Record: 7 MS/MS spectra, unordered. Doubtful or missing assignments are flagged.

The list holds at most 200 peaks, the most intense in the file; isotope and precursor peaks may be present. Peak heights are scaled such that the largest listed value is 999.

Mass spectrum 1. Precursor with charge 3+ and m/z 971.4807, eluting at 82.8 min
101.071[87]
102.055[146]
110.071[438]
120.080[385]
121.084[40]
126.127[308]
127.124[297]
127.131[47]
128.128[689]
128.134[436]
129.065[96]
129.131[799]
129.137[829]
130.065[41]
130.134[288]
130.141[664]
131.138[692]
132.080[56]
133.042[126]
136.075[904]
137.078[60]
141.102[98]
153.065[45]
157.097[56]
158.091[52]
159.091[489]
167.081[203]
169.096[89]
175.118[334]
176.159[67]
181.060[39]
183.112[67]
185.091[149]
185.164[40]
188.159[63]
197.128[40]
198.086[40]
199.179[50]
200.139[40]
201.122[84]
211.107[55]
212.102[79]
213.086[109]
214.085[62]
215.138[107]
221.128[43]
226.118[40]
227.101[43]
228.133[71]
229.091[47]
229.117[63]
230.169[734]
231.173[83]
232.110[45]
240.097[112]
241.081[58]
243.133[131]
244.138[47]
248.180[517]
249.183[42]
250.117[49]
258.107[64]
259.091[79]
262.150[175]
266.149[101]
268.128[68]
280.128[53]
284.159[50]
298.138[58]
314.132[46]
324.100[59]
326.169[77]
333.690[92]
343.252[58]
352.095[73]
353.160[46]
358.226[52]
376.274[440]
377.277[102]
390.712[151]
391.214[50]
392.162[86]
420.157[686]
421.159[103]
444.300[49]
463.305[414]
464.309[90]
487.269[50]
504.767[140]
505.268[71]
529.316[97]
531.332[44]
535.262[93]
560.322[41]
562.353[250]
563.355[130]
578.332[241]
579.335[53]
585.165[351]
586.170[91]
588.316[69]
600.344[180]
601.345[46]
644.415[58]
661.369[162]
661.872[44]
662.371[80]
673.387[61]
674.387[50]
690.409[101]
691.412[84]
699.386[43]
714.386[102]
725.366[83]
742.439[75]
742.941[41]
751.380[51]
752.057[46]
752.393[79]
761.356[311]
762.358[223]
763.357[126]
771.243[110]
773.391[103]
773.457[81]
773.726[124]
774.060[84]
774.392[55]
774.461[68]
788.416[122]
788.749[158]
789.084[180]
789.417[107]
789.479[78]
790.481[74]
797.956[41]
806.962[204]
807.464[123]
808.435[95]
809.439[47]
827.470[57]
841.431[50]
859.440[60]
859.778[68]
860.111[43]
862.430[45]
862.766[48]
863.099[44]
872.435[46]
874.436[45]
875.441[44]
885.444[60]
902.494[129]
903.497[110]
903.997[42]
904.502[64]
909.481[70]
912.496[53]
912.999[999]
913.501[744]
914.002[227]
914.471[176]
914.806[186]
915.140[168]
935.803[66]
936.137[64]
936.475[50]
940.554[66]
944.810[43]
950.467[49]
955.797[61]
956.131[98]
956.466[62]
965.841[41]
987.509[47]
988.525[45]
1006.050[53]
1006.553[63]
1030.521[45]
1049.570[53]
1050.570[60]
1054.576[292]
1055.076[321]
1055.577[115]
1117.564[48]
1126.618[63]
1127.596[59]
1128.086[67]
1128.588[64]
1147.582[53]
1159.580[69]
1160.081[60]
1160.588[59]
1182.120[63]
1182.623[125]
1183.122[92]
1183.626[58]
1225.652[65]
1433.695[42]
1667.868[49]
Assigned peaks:
175.12  y1
535.26  y4
761.36  y6
874.44  y7
343.25  b1
444.30  b2
531.33  b3
644.42  b4
773.46  b5
902.49  b6
1049.57  b7
158.09  y1-NH3
102.06  imm. E
120.08  imm. F
133.04  imm. C(cam)
230.17  tag ion
126.13  tag reporter
127.12  tag reporter
127.13  tag reporter
128.13  tag reporter
128.13  tag reporter
129.13  tag reporter
129.14  tag reporter
130.13  tag reporter
130.14  tag reporter
131.14  tag reporter
121.08  imm. F 13C
231.17  tag ion 13C
762.36  y6 13C
763.36  y6 13C2
875.44  y7 13C
903.50  b6 13C
904.50  b6 13C2
1050.57  b7 13C
ID: [TMT6plex]-LTSLEEFM[Oxidation]AAN[Deamidated]NNLELIPESLC[Carbamidomethyl]R selected as M+2
Probability: 0.15
Also possible: [TMT6plex]-LTSLEEFM[Oxidation]AANNN[Deamidated]LELIPESLC[Carbamidomethyl]R selected as M+2 (0.10); [TMT6plex]-LTSLEEFM[Oxidation]AANN[Deamidated]NLELIPESLC[Carbamidomethyl]R selected as M+2 (0.10)

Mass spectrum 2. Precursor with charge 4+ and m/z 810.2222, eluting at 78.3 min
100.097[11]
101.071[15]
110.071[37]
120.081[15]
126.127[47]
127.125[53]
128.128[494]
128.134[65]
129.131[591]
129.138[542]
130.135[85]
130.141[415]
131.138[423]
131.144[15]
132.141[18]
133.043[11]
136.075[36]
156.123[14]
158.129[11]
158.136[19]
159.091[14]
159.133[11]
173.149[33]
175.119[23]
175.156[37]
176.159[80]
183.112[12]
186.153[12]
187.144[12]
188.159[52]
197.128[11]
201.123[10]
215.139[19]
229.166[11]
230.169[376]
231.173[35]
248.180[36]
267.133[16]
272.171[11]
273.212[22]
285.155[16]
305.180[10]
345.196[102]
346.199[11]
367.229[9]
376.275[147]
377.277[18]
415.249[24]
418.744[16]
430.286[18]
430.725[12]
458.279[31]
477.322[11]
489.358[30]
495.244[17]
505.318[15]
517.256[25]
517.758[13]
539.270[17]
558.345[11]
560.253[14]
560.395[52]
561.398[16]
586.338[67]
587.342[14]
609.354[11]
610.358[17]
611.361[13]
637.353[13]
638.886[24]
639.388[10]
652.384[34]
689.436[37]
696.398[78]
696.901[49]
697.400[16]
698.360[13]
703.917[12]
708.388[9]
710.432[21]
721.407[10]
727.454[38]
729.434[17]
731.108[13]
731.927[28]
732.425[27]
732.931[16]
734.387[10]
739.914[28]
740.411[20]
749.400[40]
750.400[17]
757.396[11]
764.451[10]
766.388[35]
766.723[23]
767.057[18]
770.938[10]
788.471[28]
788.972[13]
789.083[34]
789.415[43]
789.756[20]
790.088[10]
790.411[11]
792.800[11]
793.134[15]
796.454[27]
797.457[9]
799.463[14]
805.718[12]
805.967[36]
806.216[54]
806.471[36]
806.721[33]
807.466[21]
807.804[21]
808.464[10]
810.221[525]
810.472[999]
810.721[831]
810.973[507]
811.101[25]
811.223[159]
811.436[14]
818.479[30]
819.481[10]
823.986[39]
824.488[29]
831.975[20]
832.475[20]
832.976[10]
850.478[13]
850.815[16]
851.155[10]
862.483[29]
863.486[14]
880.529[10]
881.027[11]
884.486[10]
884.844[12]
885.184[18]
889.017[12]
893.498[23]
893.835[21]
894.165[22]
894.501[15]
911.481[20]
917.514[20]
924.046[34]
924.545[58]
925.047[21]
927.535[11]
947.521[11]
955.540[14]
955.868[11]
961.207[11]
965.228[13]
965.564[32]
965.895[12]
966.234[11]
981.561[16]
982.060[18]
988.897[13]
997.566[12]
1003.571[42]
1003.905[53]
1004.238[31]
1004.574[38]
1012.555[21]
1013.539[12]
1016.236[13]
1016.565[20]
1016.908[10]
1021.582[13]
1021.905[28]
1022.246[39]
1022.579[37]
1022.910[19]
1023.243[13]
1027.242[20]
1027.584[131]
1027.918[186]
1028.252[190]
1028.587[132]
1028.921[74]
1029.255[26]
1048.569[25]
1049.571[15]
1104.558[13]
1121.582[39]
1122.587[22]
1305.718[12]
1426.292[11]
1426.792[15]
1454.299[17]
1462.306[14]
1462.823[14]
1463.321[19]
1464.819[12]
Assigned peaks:
376.28  y1
489.36  y2
560.40  y3
689.44  y4
818.48  y5
947.52  y6
1048.57  y7
731.93  y9(2+)
788.47  y10(2+)
823.99  y11(2+)
880.53  y12(2+)
924.05  y13(2+)
792.80  y15(3+)
884.84  y17(3+)
927.54  y18(3+)
965.23  y19(3+)
345.20  b1
458.28  b2
586.34  b3
749.40  b4
862.48  b5
696.40  b7(2+)
739.91  b8(2+)
796.45  b9(2+)
831.98  b10(2+)
764.45  b14(3+)
850.48  b16(3+)
893.50  b17(3+)
430.29  a2
558.35  a3
721.41  a4
805.72  parent-H2O(4+)
805.97  parent-NH3(4+)
810.22  parent(4+)
101.07  imm. Q
136.08  imm. Y
230.17  tag ion
126.13  tag reporter
127.13  tag reporter
128.13  tag reporter
128.13  tag reporter
129.13  tag reporter
129.14  tag reporter
130.14  tag reporter
130.14  tag reporter
131.14  tag reporter
131.14  tag reporter
132.14  tag reporter 13C
231.17  tag ion 13C
346.20  b1 13C
377.28  y1 13C
561.40  y3 13C
587.34  b3 13C
696.90  b7(2+) 13C
697.40  b7(2+) 13C2
732.43  y9(2+) 13C
732.93  y9(2+) 13C2
740.41  b8(2+) 13C
750.40  b4 13C
788.97  y10(2+) 13C
793.13  y15(3+) 13C
806.22  parent-NH3(4+) 13C
806.47  parent-NH3(4+) 13C2
806.72  parent-NH3(4+) 13C3
810.47  parent(4+) 13C
810.72  parent(4+) 13C2
810.97  parent(4+) 13C3
819.48  y5 13C
824.49  y11(2+) 13C
832.48  b10(2+) 13C
832.98  b10(2+) 13C2
850.82  b16(3+) 13C
851.16  b16(3+) 13C2
863.49  b5 13C
881.03  y12(2+) 13C
885.18  y17(3+) 13C
893.84  b17(3+) 13C
894.17  b17(3+) 13C2
894.50  b17(3+) 13C3
924.55  y13(2+) 13C
925.05  y13(2+) 13C2
965.56  y19(3+) 13C
965.90  y19(3+) 13C2
966.23  y19(3+) 13C3
1049.57  y7 13C
ID: [TMT6plex]-DIQYLK[TMT6plex]D[Carbamidomethyl]SLALGK[TMT6plex]TEEEALK[TMT6plex]
Probability: 0.70

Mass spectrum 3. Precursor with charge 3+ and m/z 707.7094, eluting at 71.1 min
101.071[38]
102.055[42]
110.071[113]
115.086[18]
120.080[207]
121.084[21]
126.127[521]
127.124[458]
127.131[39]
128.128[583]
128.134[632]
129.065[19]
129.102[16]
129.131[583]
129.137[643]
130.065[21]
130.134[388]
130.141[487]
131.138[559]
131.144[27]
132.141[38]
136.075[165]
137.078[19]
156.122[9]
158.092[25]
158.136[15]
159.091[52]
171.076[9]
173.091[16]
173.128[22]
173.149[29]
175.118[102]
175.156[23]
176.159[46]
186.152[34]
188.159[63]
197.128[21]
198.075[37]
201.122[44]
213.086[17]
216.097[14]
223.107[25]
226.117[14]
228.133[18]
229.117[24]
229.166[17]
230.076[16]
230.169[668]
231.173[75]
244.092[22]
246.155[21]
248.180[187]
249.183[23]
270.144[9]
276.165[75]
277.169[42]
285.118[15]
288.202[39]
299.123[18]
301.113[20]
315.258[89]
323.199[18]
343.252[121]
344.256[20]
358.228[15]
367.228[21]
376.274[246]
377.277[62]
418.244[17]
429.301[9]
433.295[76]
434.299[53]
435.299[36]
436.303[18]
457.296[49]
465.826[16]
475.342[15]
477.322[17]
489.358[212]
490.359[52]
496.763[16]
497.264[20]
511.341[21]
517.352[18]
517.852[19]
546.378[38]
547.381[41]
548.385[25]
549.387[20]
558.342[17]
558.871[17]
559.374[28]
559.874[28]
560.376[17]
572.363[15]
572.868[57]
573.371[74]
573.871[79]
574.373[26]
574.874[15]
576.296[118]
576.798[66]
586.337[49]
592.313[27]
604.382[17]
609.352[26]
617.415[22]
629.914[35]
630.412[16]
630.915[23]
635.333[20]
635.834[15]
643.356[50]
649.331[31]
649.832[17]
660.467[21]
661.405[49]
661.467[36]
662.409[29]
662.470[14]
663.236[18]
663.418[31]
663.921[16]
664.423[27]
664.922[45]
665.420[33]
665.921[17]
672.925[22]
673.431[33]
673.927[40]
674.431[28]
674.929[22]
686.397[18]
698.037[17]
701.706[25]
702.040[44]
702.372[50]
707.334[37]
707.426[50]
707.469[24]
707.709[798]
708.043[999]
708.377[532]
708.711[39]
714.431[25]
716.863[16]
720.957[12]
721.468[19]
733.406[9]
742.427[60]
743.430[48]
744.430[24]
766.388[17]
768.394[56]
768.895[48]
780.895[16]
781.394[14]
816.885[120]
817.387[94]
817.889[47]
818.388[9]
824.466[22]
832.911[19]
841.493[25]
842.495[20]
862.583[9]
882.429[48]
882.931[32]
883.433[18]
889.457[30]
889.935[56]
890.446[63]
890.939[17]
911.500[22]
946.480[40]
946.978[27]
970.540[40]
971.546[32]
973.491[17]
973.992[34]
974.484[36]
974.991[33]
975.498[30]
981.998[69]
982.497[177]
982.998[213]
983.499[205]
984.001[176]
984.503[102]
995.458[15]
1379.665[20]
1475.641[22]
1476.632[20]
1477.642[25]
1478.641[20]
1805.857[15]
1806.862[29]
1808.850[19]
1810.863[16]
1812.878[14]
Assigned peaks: no ion series assigned
ID: unassigned

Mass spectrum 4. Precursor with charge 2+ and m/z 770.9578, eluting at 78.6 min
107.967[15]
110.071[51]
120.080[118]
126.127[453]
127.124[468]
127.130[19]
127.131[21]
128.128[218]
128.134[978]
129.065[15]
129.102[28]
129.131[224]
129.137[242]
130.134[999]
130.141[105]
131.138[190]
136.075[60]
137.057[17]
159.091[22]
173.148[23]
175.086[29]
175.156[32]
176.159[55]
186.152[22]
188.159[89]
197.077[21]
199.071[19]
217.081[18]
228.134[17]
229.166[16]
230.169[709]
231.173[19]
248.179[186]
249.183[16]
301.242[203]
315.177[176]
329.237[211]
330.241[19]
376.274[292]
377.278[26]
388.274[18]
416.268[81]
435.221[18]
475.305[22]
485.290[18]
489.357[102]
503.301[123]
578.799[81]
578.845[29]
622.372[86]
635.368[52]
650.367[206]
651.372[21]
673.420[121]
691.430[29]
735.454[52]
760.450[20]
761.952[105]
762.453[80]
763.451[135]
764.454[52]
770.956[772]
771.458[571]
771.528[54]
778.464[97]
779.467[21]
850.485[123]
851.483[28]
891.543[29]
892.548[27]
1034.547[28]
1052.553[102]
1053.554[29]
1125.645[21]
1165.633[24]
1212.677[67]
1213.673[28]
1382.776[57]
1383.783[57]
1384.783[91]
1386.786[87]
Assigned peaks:
376.27  y1
489.36  y2
691.43  y3
778.46  y4
891.54  y5
1125.65  y7
1212.68  y8
329.24  b1
416.27  b2
503.30  b3
650.37  b4
763.45  b5
850.49  b6
1052.55  b7
1165.63  b8
673.42  y3-H2O
760.45  y4-H2O
485.29  b3-H2O
1034.55  b7-H2O
301.24  a1
388.27  a2
475.31  a3
622.37  a4
735.45  a5
761.95  parent-H2O(2+)
770.96  parent(2+)
435.22  int SSFL
120.08  imm. F
159.09  imm. W
230.17  tag ion
126.13  tag reporter
127.12  tag reporter
127.13  tag reporter
127.13  tag reporter
128.13  tag reporter
128.13  tag reporter
129.13  tag reporter
129.14  tag reporter
130.13  tag reporter
130.14  tag reporter
131.14  tag reporter
231.17  tag ion 13C
330.24  b1 13C
377.28  y1 13C
651.37  b4 13C
762.45  parent-H2O(2+) 13C
764.45  b5 13C
771.46  parent(2+) 13C
779.47  y4 13C
851.48  b6 13C
892.55  y5 13C
1053.55  b7 13C
1213.67  y8 13C
ID: [TMT6plex]-VSSFLSW[Oxidation]IK[TMT6plex]
Probability: 0.90
Organism: Mus musculus

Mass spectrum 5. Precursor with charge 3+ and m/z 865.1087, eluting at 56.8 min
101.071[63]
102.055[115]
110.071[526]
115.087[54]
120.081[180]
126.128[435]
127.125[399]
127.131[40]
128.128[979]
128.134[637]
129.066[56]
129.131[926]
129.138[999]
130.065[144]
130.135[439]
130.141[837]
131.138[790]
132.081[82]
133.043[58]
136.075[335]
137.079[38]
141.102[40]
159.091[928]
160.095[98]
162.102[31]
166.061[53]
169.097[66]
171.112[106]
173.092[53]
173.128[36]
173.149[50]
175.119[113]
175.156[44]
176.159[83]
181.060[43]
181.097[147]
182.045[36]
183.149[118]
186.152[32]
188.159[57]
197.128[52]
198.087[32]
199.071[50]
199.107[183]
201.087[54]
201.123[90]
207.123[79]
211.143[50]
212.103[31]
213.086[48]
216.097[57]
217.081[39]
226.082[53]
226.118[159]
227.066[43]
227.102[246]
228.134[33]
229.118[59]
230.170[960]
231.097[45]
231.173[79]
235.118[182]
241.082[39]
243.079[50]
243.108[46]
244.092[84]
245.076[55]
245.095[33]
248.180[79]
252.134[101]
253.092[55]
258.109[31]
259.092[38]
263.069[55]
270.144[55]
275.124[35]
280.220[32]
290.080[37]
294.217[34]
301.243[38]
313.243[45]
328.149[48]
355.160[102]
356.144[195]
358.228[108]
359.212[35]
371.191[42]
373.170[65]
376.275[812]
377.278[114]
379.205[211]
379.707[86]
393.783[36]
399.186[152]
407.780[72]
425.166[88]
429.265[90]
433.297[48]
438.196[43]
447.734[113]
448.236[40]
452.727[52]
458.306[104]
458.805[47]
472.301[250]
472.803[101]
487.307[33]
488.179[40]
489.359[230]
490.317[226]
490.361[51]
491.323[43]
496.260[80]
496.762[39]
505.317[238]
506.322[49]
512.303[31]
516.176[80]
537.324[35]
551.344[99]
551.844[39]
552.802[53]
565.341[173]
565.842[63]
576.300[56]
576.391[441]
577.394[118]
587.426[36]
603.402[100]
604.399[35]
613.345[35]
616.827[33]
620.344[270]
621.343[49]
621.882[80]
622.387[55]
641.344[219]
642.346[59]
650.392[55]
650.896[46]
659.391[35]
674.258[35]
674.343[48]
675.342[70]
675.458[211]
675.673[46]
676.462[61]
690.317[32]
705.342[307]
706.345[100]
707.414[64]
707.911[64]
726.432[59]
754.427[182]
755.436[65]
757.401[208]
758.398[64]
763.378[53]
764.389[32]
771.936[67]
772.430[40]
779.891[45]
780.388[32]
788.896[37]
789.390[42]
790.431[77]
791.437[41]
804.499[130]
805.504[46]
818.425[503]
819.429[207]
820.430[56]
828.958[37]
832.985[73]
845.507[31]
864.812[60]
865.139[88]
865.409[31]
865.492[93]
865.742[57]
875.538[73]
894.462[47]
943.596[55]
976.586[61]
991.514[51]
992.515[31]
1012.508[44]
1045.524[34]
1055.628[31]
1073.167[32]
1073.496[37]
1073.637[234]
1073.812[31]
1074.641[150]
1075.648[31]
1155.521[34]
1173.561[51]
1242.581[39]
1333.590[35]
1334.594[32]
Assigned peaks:
376.28  y1
489.36  y2
576.39  y3
675.46  y4
804.50  y5
875.54  y6
976.59  y7
1073.64  y8
537.32  y8(2+)
358.23  b1
429.27  b2
576.30  b3
705.34  b4
818.43  b5
1173.56  b8
1333.59  b9
1055.63  y8-H2O
512.30  b3-CH4SO
641.34  b4-CH4SO
754.43  b5-CH4SO
790.43  a5
252.13  int PTA-H2O
270.14  int PTA
356.14  int PEE
399.19  int PTAE
516.18  int PEEC[Carbamidomethyl]
101.07  imm. Q
102.06  imm. E
133.04  imm. C(cam)
159.09  imm. W
230.17  tag ion
126.13  tag reporter
127.13  tag reporter
127.13  tag reporter
128.13  tag reporter
128.13  tag reporter
129.13  tag reporter
129.14  tag reporter
130.14  tag reporter
130.14  tag reporter
131.14  tag reporter
160.10  imm. W 13C
231.17  tag ion 13C
377.28  y1 13C
490.36  y2 13C
577.39  y3 13C
642.35  b4-CH4SO 13C
676.46  y4 13C
706.35  b4 13C
755.44  b5-CH4SO 13C
791.44  a5 13C
805.50  y5 13C
819.43  b5 13C
820.43  b5 13C2
1074.64  y8 13C
1075.65  y8 13C2
1334.59  b9 13C
ID: [TMT6plex]-QAM[Oxidation]EIPEEC[Carbamidomethyl]WPTAEVSLK[TMT6plex] selected as M+1
Probability: 0.99

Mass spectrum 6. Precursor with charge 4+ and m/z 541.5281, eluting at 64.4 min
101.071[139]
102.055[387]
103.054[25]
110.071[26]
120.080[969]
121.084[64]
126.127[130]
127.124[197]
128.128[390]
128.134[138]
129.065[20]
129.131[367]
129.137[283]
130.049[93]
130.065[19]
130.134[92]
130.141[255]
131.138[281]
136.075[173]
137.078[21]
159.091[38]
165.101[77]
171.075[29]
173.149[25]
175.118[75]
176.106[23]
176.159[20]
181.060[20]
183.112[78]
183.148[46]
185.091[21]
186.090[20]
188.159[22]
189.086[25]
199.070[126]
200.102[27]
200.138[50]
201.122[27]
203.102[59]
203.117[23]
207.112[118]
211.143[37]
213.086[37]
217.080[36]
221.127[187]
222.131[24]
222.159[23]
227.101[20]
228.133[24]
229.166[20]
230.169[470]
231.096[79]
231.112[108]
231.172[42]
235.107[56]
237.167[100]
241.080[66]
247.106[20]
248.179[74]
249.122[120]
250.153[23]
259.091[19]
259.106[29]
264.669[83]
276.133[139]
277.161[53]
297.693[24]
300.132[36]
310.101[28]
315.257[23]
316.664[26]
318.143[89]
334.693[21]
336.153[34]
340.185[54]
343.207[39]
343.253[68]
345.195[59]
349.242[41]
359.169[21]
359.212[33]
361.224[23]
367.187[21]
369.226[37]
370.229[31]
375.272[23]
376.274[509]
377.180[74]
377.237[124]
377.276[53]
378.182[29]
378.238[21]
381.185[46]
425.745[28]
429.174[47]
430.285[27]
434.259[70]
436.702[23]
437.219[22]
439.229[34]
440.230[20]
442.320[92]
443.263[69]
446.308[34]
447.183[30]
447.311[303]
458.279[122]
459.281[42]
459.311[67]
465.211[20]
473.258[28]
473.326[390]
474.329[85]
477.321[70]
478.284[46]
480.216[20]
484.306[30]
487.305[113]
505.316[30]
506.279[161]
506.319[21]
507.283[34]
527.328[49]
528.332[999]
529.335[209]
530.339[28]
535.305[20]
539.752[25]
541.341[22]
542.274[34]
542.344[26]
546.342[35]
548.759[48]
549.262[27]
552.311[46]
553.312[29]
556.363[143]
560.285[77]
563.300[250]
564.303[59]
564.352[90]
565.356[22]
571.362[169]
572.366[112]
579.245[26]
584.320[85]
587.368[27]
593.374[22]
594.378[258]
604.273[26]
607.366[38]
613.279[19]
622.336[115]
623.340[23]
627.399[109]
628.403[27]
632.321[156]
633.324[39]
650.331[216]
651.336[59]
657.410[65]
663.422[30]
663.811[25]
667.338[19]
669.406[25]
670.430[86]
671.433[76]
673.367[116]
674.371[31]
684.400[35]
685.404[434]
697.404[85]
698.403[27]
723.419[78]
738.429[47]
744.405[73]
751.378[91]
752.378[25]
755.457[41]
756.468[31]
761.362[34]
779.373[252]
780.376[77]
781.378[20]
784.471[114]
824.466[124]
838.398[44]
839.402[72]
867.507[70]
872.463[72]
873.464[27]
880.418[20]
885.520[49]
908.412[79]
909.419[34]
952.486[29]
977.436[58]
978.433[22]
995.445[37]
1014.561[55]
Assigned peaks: no ion series assigned
ID: unknown

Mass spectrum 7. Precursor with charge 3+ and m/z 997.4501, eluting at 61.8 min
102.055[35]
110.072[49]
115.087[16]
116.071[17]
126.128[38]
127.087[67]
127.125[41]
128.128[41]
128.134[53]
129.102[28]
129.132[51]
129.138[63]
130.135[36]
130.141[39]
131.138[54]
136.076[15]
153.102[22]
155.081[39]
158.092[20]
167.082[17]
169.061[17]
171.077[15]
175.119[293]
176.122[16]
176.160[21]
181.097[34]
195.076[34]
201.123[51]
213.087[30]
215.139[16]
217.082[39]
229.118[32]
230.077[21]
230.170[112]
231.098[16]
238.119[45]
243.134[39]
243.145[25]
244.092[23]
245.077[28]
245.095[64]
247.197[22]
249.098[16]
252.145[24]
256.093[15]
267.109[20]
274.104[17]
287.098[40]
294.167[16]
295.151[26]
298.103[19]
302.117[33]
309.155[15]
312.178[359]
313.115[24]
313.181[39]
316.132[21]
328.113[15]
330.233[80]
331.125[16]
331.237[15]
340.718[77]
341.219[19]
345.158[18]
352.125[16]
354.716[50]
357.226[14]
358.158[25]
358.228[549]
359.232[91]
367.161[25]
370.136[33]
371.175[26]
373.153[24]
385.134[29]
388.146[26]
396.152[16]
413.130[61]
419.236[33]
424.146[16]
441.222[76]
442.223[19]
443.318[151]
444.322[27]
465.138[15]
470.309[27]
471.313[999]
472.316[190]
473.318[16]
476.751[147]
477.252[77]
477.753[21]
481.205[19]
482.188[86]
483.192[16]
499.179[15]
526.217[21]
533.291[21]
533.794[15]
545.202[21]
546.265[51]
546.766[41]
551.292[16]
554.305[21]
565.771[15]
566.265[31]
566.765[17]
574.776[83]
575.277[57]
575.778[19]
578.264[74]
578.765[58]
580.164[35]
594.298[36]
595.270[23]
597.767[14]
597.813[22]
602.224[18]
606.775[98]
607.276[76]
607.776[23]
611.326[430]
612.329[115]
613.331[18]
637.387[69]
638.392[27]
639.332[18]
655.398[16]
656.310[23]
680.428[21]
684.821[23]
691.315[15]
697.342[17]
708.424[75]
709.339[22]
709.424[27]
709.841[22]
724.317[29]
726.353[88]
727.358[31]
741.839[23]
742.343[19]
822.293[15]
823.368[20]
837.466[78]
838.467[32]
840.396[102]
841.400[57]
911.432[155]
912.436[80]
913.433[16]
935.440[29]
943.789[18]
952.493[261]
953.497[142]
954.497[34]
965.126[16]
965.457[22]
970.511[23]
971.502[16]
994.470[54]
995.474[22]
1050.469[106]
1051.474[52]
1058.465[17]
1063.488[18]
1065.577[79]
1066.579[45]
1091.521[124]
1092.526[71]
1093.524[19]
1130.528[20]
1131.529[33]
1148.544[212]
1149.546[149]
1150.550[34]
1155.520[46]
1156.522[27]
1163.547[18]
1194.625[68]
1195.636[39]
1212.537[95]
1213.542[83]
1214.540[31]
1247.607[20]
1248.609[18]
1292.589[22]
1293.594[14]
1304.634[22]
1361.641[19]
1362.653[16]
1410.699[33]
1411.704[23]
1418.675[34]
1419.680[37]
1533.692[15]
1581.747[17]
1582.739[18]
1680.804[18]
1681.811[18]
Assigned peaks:
175.12  y1
312.18  y2
441.22  y3
554.31  y4
611.33  y5
726.35  y6
840.40  y7
911.43  y8
1058.47  y9
1155.52  y10
578.26  y10(2+)
1212.54  y11
606.78  y11(2+)
656.31  y12(2+)
684.82  y13(2+)
741.84  y15(2+)
358.23  b1
471.31  b2
935.44  b6
1050.47  b7
1163.55  b8
1292.59  b9
158.09  y1-NH3
294.17  y2-H2O
295.15  y2-NH3
594.30  y5-NH3
823.37  y7-NH3
994.47  y9-CH4SO
1091.52  y10-CH4SO
546.27  y10-CH4SO(2+)
1148.54  y11-CH4SO
574.78  y11-CH4SO(2+)
597.77  y11-H2O(2+)
1247.61  y12-CH4SO
1304.63  y13-CH4SO
1418.68  y15-CH4SO
709.84  y15-CH4SO(2+)
637.39  b4-H3PO4
708.42  b5-H3PO4
837.47  b6-H3PO4
952.49  b7-H3PO4
1065.58  b8-H3PO4
1194.63  b9-H3PO4
1410.70  b11-H3PO4
1581.75  b14-H3PO4
330.23  a1
443.32  a2
127.09  int GP-CO
155.08  int GP
201.12  int DL-CO
213.09  int ET-H2O
215.14  int LE-CO
217.08  int TD
229.12  int DL
230.08  int ND
231.10  int ET
243.13  int LE
245.08  int ED
245.10  int PM[Oxidation]
249.10  int EH-H2O
256.09  int TDG-H2O
267.11  int EH
274.10  int TDG
287.10  int NDG
302.12  int GPM[Oxidation]
316.13  int PM[Oxidation]A
331.13  int TDGG
358.16  int EDL
373.15  int GPM[Oxidation]A
465.14  int PS[Phospho]AE
545.20  int PM[Oxidation]AND
580.16  int PS[Phospho]AED
602.22  int PM[Oxidation]ANDG
102.06  imm. E
110.07  imm. H
230.17  tag ion
126.13  tag reporter
127.13  tag reporter
128.13  tag reporter
128.13  tag reporter
129.13  tag reporter
129.14  tag reporter
130.14  tag reporter
130.14  tag reporter
131.14  tag reporter
176.12  y1 13C
313.18  y2 13C
331.24  a1 13C
359.23  b1 13C
442.22  y3 13C
444.32  a2 13C
472.32  b2 13C
473.32  b2 13C2
546.77  y10-CH4SO(2+) 13C
575.28  y11-CH4SO(2+) 13C
575.78  y11-CH4SO(2+) 13C2
578.77  y10(2+) 13C
607.28  y11(2+) 13C
607.78  y11(2+) 13C2
612.33  y5 13C
613.33  y5 13C2
638.39  b4-H3PO4 13C
709.42  b5-H3PO4 13C
727.36  y6 13C
742.34  y15(2+) 13C
838.47  b6-H3PO4 13C
841.40  y7 13C
912.44  y8 13C
913.43  y8 13C2
953.50  b7-H3PO4 13C
954.50  b7-H3PO4 13C2
995.47  y9-CH4SO 13C
1051.47  b7 13C
1066.58  b8-H3PO4 13C
1092.53  y10-CH4SO 13C
1093.52  y10-CH4SO 13C2
1149.55  y11-CH4SO 13C
1150.55  y11-CH4SO 13C2
1156.52  y10 13C
1195.64  b9-H3PO4 13C
1213.54  y11 13C
1214.54  y11 13C2
1248.61  y12-CH4SO 13C
1293.59  b9 13C
1411.70  b11-H3PO4 13C
1419.68  y15-CH4SO 13C
1582.74  b14-H3PO4 13C
ID: [TMT6plex]-QIPS[Phospho]AEDLETDGGGVGPM[Oxidation]ANDGLEHR
Probability: 0.95

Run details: Sample: Mus musculus. Sample conditions: material: CD4+ T cell blasts; extract: streptavidin affinity purification; mixed: p110δ-AviTag vs control pull-down, unstimulated vs TCR-stimulated. Proteins were subjected to digestion with trypsin. Fragmentation: HCD; instrument: Q Exactive Plus.